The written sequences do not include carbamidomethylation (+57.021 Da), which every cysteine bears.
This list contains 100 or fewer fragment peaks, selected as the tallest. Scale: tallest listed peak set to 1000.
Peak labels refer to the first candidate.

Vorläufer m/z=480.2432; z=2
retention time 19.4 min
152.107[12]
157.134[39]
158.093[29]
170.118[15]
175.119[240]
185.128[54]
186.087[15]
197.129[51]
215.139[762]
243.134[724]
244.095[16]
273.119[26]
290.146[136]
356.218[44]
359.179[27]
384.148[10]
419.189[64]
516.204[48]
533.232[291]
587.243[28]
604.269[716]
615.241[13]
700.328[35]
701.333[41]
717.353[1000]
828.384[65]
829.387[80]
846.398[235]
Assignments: y6 717.353, a2 215.139, b2 243.134, y5 604.269, y4 533.232, y1 175.119, y7 846.398, y2 290.146, y7-18 828.384, y3 419.189, int. IA 185.128, y4-17 516.204, b3 356.218, int. IA-28 157.134, y6-17 700.328, y1-17 158.093, y5-17 587.243, y6(2+) 359.179, y2-17 273.119, int. NE 244.095, int. AN 186.087
Match: LEIANEDR
Conf.: 0.99
Mods: none | Precursor mass error: -0.1 ppm | Intensity explained: 95% | Source protein: Coiled-coil domain-containing protein 89 (CCDC89, Q8N998) | Protein positions: 300-307 | Species: Homo sapiens | Precursor neutral mass: 958.472 Da

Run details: The sample was taken from Homo sapiens. The proteins underwent trypsin digestion. Fragmentation mode: HCD.